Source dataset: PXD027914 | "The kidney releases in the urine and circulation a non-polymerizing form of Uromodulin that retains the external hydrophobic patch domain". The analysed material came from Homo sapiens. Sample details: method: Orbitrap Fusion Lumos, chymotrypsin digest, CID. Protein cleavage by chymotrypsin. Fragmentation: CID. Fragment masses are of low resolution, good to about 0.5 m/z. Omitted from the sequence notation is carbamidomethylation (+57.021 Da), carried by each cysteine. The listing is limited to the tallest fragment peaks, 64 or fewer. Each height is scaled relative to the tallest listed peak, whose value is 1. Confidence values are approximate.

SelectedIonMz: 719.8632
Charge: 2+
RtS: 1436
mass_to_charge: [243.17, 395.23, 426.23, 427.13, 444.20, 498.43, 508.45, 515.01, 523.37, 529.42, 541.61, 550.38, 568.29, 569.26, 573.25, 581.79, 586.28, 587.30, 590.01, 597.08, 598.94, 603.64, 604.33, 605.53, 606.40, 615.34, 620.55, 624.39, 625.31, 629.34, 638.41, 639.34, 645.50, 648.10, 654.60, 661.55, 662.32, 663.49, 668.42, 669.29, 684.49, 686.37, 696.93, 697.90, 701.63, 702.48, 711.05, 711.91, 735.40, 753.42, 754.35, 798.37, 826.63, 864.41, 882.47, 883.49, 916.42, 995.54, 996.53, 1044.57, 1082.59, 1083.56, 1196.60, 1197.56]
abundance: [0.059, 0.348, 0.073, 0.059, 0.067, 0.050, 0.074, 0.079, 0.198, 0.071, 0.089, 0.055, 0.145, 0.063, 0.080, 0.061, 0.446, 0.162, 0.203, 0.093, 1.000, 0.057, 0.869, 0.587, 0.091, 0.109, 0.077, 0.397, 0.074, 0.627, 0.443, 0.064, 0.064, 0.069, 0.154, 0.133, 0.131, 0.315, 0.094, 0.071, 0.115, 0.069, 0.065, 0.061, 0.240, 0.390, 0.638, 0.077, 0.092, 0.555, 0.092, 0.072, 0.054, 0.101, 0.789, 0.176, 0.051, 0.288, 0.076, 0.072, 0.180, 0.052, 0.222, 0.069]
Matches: {"LENSLEETKGRY": "confident, 99%"}
Elemental formula: C61H99N17O23 | Calculated mass: 1437.7100 Da | Precursor mass error: +1.3 ppm | Intensity explained: 57% | Bond coverage: 10 of 11 | Termini: one end was not made by the enzyme | Residues the ladder does not order: G10-R11
Identified fragments:
395.23 y3
523.37 y4
624.39 y5
753.42 y6
882.47 y7
995.54 y8
498.43 y8^2
1082.59 y9
1196.60 y10
598.94 y10^2
663.49 y11^2
243.17 b2
444.20 b4
686.37 b6
916.42 b8
1044.57 b9
629.34 b11^2
735.40 y6-H2O
864.41 y7-H2O
590.01 y10-H2O^2
426.23 b4-H2O
668.42 b6-H2O
798.37 b7-NH3
529.42 a5
711.05 prec-H2O^2
625.31 y5 13C
754.35 y6 13C
883.49 y7 13C
996.53 y8 13C
1197.56 y10 13C